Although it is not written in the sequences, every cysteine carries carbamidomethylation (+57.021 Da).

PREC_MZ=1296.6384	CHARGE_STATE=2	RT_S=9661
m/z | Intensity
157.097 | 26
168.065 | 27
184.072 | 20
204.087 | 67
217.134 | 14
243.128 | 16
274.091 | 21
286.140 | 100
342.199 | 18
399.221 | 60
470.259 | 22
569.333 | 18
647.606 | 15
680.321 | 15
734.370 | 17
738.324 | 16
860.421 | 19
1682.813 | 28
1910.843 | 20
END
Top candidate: GVEIVAINDPFIDLDYMVYMFK
Confidence: tentative
Measured neutral mass: 2591.262 Da
Annotated peaks: y15 (1910.84), b2 +GV (157.10), b3 +E (286.14), b4 +I (399.22), b6 +VA (569.33), VEI internal (342.20)

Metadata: Species sampled: Salmo salar. Conditions of this sample: material: blood plasma. Digestion of the proteins employed trypsin. These spectra were measured on Q Exactive.